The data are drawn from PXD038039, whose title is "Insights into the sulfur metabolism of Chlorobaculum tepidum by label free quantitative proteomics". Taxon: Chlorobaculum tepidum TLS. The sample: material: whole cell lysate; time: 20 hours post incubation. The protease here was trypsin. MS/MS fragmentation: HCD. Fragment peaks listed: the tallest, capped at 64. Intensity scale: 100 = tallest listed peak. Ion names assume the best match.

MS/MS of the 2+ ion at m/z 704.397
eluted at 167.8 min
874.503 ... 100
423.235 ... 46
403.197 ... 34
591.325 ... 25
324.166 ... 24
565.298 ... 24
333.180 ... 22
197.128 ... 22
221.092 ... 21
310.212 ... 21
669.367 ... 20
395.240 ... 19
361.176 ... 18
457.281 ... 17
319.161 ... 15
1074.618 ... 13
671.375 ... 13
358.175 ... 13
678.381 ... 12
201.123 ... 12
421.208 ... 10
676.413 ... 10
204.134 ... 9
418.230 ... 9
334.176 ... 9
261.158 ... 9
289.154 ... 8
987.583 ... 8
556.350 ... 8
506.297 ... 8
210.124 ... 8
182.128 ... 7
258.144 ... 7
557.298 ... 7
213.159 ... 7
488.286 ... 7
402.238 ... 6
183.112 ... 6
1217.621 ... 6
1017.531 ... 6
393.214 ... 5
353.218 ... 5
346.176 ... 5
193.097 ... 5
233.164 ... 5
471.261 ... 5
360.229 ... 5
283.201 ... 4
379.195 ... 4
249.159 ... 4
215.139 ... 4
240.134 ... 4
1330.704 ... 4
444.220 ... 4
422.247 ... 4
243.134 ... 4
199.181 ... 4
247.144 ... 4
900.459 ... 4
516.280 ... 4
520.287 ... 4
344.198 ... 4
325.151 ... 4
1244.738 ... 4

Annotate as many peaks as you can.
204.134 -> y(2) +GK; 319.161 -> y(3) +D; 418.230 -> y(4) +V; 565.298 -> y(5) +F; 678.381 -> y(6) +I; 874.503 -> y(8) +PV; 987.583 -> y(9) +I; 1074.618 -> y(10) +S; 221.092 -> b(2) +YG; 334.176 -> b(3) +L; 421.208 -> b(4) +S; 403.197 -> b(4)-H2O; 516.280 -> b(5)-H2O; 193.097 -> a(2); 393.214 -> a(4); 240.134 -> int GLS-H2O; 258.144 -> int GLS; 310.212 -> int IPV; 360.229 -> int VIF; 457.281 -> int PVIF; 556.350 -> int PVIFV; 671.375 -> int PVIFVD

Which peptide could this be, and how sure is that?
YGLSIPVIFVDGK
Posterior probability: 99%

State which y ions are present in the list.
y2, y3, y4, y5, y6, y8, y9 and y10.

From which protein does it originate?
Uncharacterized protein (CT0237, Q8KFT5), residues 49 to 61.